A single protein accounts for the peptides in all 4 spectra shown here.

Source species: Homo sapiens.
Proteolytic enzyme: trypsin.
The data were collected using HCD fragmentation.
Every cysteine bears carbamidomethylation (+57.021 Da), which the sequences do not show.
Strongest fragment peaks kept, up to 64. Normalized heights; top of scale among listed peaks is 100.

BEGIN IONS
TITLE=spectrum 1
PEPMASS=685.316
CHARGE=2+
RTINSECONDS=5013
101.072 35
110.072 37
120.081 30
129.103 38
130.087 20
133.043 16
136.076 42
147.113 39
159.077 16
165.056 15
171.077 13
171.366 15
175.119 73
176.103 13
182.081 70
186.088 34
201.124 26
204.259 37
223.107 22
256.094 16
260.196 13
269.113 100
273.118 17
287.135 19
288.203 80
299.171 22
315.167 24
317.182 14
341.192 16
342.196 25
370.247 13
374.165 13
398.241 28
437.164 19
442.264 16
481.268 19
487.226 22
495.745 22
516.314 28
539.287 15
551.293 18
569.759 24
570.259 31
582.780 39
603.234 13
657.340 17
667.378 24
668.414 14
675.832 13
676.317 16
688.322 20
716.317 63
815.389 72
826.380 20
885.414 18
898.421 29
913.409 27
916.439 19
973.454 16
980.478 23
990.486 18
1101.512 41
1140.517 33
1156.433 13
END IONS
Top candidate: FTCHGLVTGQSY (prob. 0.99)
Fragment matches: 182.08 [y1 +Y], 269.11 [y2 +S], 603.23 [b5], 716.32 [b6 +L], 815.39 [b7 +V], 916.44 [b8 +T], 973.45 [b9 +G], 487.23 [b9++], 1101.51 [b10 +Q], 437.16 [y4-NH3], 898.42 [b8-H2O], 688.32 [a6], 273.12 [internal GQS], 287.14 [internal TGQ], 374.17 [internal TGQS], 101.07 [imm Q], 110.07 [imm H], 120.08 [imm F], 133.04 [imm C(cam)], 136.08 [imm Y]

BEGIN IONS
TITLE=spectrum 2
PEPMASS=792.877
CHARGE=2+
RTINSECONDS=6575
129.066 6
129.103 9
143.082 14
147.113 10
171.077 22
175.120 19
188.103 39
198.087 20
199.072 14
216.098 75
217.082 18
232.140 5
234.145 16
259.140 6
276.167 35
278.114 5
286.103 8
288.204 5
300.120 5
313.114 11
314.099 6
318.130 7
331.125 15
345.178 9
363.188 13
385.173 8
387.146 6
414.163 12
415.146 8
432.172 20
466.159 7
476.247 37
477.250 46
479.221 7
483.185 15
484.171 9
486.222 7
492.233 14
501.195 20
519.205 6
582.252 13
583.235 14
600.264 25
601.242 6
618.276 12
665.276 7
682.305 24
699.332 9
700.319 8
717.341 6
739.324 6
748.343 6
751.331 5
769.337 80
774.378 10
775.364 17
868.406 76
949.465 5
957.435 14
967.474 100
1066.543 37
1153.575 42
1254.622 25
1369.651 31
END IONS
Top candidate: NTDTSVVVSW(+3.99)EESK (prob. 0.90)
Fragment matches: 147.11 [y1 +K], 234.15 [y2 +S], 363.19 [y3 +E], 492.23 [y4 +E], 682.31 [y5 +W(+3.99)], 769.34 [y6 +S], 868.41 [y7 +V], 967.47 [y8 +V], 1066.54 [y9 +V], 1153.58 [y10 +S], 1254.62 [y11 +T], 1369.65 [y12 +D], 216.10 [b2 +NT], 331.13 [b3 +D], 432.17 [b4 +T], 519.21 [b5 +S], 618.28 [b6 +V], 717.34 [b7 +V], 129.10 [y1-H2O], 345.18 [y3-H2O], 665.28 [y5-NH3], 751.33 [y6-H2O], 949.47 [y8-H2O], 198.09 [b2-H2O], 199.07 [b2-NH3], 313.11 [b3-H2O], 314.10 [b3-NH3], 414.16 [b4-H2O], 415.15 [b4-NH3], 501.20 [b5-H2O], 600.26 [b6-H2O], 601.24 [b6-NH3], 699.33 [b7-H2O], 700.32 [b7-NH3], 188.10 [a2], 217.08 [internal TD], 278.11 [internal SW(+3.99)], 300.12 [internal TDT-H2O], 318.13 [internal TDT]

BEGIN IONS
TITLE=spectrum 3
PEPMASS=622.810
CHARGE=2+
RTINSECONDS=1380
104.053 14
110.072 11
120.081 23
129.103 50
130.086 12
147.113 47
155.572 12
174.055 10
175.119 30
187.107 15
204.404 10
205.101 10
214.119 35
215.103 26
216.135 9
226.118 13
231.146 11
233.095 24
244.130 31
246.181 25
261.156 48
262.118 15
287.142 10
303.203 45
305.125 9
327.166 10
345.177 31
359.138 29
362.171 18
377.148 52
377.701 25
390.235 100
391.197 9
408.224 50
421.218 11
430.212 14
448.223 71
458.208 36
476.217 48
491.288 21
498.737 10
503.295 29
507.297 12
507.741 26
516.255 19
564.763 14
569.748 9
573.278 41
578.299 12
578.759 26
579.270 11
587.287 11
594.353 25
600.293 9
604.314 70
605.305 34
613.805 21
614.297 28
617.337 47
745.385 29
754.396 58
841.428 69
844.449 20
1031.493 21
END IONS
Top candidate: VNW(+3.99)SHNGSAIR (prob. 0.90)
Fragment matches: 175.12 [y1 +R], 503.30 [y5], 617.34 [y6 +N], 754.40 [y7 +H], 377.70 [y7++], 841.43 [y8 +S], 421.22 [y8++], 1031.49 [y9 +W(+3.99)], 516.26 [y9++], 573.28 [y10++ +N], 214.12 [b2 +VN], 507.74 [y9-NH3++], 564.76 [y10-NH3++], 613.81 [precursor-H2O++], 614.30 [precursor-NH3++], 110.07 [imm H]

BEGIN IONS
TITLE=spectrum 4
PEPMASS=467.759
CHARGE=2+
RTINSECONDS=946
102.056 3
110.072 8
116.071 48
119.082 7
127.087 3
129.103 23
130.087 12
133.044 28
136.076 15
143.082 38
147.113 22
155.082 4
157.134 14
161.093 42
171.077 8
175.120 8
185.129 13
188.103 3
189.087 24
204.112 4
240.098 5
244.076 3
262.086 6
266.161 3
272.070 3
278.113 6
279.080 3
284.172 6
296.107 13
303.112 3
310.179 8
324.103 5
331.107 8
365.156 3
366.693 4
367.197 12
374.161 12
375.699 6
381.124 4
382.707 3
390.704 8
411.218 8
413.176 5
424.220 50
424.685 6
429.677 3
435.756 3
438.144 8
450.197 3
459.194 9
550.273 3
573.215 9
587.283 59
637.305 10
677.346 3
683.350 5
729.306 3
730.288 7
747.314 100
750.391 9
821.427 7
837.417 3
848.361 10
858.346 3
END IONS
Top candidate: LALSHEHK (prob. 0.99)
Fragment matches: 147.11 [y1 +K], 284.17 [y2 +H], 550.27 [y4 +HE], 637.31 [y5 +S], 750.39 [y6 +L], 375.70 [y6++], 821.43 [y7 +A], 411.22 [y7++], 185.13 [b2 +LA], 129.10 [y1-H2O], 130.09 [y1-NH3], 266.16 [y2-H2O], 366.69 [y6-H2O++], 157.13 [a2], 102.06 [imm E], 110.07 [imm H]

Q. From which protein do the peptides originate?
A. Myomesin-1 (MYOM1, P52179).